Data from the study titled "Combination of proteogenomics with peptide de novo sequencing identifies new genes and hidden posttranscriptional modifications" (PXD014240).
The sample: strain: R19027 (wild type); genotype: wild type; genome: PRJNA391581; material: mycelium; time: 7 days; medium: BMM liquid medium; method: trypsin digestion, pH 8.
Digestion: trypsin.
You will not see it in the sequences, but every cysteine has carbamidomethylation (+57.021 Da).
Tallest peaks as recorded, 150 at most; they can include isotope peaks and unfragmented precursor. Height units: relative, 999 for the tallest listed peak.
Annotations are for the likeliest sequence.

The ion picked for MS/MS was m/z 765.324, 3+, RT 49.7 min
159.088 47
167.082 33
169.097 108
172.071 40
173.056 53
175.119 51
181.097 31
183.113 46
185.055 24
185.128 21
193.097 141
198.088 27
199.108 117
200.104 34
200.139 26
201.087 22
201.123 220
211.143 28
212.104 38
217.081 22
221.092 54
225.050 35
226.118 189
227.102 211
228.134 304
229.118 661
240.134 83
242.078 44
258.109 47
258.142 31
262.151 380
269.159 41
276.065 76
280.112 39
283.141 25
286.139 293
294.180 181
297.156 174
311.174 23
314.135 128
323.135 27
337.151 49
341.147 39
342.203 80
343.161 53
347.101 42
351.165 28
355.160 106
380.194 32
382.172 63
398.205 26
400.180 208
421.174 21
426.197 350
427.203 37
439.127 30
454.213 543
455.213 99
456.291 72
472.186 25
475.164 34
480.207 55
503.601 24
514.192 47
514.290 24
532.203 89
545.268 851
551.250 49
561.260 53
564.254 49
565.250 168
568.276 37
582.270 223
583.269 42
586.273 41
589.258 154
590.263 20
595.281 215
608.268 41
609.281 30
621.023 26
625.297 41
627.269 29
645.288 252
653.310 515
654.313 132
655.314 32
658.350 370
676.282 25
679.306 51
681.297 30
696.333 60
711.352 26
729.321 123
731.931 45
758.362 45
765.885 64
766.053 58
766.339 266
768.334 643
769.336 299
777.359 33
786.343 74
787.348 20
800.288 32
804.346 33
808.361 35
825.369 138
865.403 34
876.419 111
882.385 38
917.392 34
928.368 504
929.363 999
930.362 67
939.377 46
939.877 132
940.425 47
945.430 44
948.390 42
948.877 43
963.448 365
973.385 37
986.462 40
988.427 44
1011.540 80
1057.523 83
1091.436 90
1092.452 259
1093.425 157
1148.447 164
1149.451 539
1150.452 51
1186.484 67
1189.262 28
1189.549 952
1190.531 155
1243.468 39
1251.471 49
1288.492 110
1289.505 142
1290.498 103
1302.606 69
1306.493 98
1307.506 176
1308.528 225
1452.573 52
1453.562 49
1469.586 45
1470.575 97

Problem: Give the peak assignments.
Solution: 294.18 = y2 +FK; 454.21 = y3 +C; 582.27 = y4 +Q; 653.31 = y5 +A; 768.33 = y6 +D; 928.37 = y7 +C; 1091.44 = y8 +Y; 1148.45 = y9 +G; 1306.49 = y11 +GT; 1469.59 = y12 +Y; 173.06 = b2 +GD; 286.14 = b3 +L; 400.18 = b4 +N; 568.28 = b6 +PA; 625.30 = b7 +G; 696.33 = b8 +A; 825.37 = b9 +E; 988.43 = b10 +Y; 565.25 = y4-NH3; 1288.49 = y11-H2O; 1289.51 = y11-NH3; 1452.57 = y12-NH3; 939.38 = y17-NH3++; 382.17 = b4-H2O; 480.21 = b5-NH3; 551.25 = b6-NH3; 608.27 = b7-NH3; 679.31 = b8-NH3; 808.36 = b9-NH3; 1186.48 = b13-NH3; 258.14 = a3; 200.10 = internal-AGA; 226.12 = internal-PAG; 258.11 = internal-GAE; 283.14 = internal-NPA; 297.16 = internal-PAGA; 343.16 = internal-DLN; 347.10 = internal-CDA; 421.17 = internal-GAEY; 426.20 = internal-PAGAE; 439.13 = internal-YCD; 475.16 = internal-CDAQ; 589.26 = internal-PAGAEY; 427.20 = internal-PAGAE iso1; 455.21 = y3 iso1; 583.27 = y4 iso1; 590.26 = internal-PAGAEY iso1; 654.31 = y5 iso1; 655.31 = y5 iso2; 769.34 = y6 iso1; 1290.50 = y11-NH3 iso1

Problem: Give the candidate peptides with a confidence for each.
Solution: GDLNPAGAEYGTGYCDAQCFK
Conf.: 0.99

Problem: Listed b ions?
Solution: b2, b3, b4, b6, b7, b8, b9 and b10.

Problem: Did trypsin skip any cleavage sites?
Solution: Count: 0.

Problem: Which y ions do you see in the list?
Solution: y2, y3, y4, y5, y6, y7, y8, y9, y11 and y12.

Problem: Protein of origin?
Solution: Glucanase (SMACR_07589, A0A8S8ZVR0), residues 179 to 199.